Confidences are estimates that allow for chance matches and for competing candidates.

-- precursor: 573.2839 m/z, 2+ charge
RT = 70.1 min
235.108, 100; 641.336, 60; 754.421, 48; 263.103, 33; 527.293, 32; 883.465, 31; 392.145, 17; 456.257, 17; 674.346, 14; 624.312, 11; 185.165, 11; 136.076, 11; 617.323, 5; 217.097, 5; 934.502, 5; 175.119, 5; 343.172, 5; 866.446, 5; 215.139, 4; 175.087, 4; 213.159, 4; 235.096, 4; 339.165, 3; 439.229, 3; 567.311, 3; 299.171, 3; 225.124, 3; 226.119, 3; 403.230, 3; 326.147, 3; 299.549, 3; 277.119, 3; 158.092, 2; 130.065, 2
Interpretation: DFELNALN[Ammonia-loss]AR
Conf.: more likely than not
Marked peaks:
y_1-NH3 158.092
y_1 175.119
a_2 235.108
b_2 263.103
FE internal 277.119
LNA internal 299.171
y_3-NH3 326.147
y_3 343.172
b_3 392.145
y_4-NH3 439.229
y_4 456.257
y_5 527.293
y_6-NH3 624.312
y_6 641.336
y_7 754.421
y_8 883.465

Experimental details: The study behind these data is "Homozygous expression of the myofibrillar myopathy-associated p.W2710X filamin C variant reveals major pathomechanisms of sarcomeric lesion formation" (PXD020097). Organism: Mus musculus. Sample conditions: material: soleus muscle fiber sarcoplasm, laser-microdissected; extract: tryptic digest. Cleaved with trypsin. Acquired on Q Exactive.